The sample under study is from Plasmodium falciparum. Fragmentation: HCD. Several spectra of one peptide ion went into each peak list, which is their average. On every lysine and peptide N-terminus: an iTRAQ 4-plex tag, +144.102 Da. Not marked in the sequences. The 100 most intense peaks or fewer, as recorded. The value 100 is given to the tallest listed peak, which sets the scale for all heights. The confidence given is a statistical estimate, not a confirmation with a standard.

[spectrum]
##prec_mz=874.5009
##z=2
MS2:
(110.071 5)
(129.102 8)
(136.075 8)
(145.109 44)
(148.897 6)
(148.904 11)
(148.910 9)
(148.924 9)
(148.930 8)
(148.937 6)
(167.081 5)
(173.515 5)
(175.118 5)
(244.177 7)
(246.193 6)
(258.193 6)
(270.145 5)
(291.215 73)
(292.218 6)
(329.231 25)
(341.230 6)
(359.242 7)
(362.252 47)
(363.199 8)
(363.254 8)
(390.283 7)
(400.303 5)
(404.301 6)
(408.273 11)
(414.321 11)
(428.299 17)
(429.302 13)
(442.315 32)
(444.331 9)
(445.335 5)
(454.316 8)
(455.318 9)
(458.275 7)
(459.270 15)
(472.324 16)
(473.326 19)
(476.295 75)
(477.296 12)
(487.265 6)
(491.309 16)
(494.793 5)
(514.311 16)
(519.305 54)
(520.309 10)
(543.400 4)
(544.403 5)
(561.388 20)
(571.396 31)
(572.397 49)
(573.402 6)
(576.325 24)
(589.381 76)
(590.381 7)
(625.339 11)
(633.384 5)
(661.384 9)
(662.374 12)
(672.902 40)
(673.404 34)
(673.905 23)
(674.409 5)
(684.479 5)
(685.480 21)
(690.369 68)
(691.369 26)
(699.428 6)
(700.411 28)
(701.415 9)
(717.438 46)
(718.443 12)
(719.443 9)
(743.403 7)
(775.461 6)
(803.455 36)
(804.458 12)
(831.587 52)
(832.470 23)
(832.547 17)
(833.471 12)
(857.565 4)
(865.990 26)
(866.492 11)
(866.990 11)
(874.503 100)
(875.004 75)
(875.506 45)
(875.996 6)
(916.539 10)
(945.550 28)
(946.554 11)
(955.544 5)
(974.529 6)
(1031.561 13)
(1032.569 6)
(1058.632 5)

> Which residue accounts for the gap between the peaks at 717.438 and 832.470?
The step is 115.032; aspartate (D) has residue mass 115.027 and matches it.

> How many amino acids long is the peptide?
Residue count: 13.

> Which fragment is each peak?
291.215 is y1 +K, 362.252 is y2 +A, 476.295 is y3 +N, 589.381 is y4 +I, 717.438 is y5 +Q, 832.470 is y6 +D, 945.550 is y7 +L, 1058.632 is y8 +I, 244.177 is b1 +V, 519.305 is b3 +FQ, 576.325 is b4 +G, 690.369 is b5 +N, 803.455 is b6 +I, 916.539 is b7 +L, 1031.561 is b8 +D, 459.270 is y3-NH3, 700.411 is y5-NH3, 491.309 is a3, 662.374 is a5, 775.461 is a6, 865.990 is parent-NH3^2, 874.503 is parent^2, 145.109 is intact tag, 292.218 is y1 M+1, 363.254 is y2 M+1, 477.296 is y3 M+1, 520.309 is b3 M+1, 590.381 is y4 M+1, 691.369 is b5 M+1, 701.415 is y5-NH3 M+1, 718.443 is y5 M+1, 719.443 is y5 M+2, 804.458 is b6 M+1, 833.471 is y6 M+1, 866.492 is parent-NH3^2 M+1, 866.990 is parent-NH3^2 M+2, 875.004 is parent^2 M+1, 875.506 is parent^2 M+2, 875.996 is parent^2 M+3, 946.554 is y7 M+1, 1032.569 is b8 M+1

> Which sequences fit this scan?
VFQGNILDQINAK
Certainty: secure, 99%